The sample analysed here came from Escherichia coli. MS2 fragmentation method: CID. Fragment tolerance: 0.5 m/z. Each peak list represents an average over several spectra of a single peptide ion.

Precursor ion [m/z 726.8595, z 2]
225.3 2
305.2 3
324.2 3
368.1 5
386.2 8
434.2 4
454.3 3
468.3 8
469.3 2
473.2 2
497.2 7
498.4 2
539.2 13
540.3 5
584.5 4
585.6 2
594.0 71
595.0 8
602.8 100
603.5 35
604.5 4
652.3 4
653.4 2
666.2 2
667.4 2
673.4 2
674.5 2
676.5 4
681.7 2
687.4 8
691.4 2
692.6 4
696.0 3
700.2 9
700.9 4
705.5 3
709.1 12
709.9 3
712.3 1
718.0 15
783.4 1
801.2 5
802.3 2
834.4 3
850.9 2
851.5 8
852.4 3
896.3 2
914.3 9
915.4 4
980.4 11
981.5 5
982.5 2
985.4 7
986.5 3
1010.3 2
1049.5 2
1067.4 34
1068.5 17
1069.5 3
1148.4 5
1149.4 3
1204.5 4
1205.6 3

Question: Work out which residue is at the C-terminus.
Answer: Lysine, K.

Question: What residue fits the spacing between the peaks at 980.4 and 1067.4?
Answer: The match is serine (S): gap 87.0, residue mass 87.0.

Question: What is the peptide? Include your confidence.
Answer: TFHSEQAIAYGTK (secure, 99%)

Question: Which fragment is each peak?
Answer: y11++ 602.8, y11-H2O++ 594.0, y10 1067.4, y10 isotope 1068.5, prec-H2O++ 718.0, y5 539.2, y9 980.4, b8 914.3, y4 468.3, b3 386.2, y8 851.5, b9 985.4, y5 isotope 540.3, b10 1148.4, b7 801.2, b3-H2O 368.1, y9 isotope 981.5, y6 652.3, y11 1204.5, y12++ 676.5, b8 isotope 915.4, b10 isotope 1149.4, b9 isotope 986.5, y8-NH3 834.4, y3 305.2, y8 isotope 852.4, b4 473.2, y6 isotope 653.4, y10-H2O 1049.5, b7 isotope 802.3, y4 isotope 469.3, b6-H2O 712.3